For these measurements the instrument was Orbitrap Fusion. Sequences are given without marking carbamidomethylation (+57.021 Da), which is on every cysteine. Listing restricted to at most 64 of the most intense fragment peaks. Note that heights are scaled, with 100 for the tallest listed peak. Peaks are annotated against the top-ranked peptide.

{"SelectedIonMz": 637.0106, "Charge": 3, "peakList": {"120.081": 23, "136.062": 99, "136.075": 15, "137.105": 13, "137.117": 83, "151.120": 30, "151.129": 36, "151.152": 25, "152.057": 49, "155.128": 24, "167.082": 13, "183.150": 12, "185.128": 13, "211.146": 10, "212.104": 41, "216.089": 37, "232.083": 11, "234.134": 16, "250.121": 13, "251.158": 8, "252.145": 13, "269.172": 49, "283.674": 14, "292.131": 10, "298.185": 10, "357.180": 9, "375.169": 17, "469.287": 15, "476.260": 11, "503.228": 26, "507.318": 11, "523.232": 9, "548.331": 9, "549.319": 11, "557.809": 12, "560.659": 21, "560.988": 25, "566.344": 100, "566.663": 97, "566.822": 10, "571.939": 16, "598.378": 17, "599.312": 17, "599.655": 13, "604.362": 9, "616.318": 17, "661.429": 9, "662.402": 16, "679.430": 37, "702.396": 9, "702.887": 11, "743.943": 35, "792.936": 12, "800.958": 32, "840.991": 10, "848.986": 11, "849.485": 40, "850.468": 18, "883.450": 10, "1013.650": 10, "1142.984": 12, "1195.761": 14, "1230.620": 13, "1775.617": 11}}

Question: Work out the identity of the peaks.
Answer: 155.128: y1 +K(+8) | 269.172: y2 +N | 469.287: y4 +SI | 566.344: y5 +P | 283.674: y5^2+ | 679.430: y6 +L | 1013.650: y9 +PTK(+8) | 507.318: y9^2+ | 792.936: y13^2+ | 599.312: y15^3+ +PN | 211.146: b2 +IP | 616.318: b5 +NYQ | 1230.620: b10 | 137.117: y1-H2O | 251.158: y2-H2O | 252.145: y2-NH3 | 548.331: y5-H2O | 549.319: y5-NH3 | 661.429: y6-H2O | 662.402: y6-NH3 | 1195.761: y11-H3PO4 | 598.378: y11-H3PO4^2+ | 702.396: y12-H2O^2+ | 702.887: y12-NH3^2+ | 743.943: y13-H3PO4^2+ | 800.958: y14-H3PO4^2+ | 849.485: y15-H3PO4^2+ | 566.822: b10-H3PO4^2+ | 183.150: a2 | 604.362: parent-H3PO4^3+ | 375.169: internal-PNY | 503.228: internal-PNYQ | 136.075: imm Y | 599.655: y15^3+ iso1

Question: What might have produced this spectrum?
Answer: {"IPNYQLS(ph)PTK(+8)LPSINK(+8)": 0.99}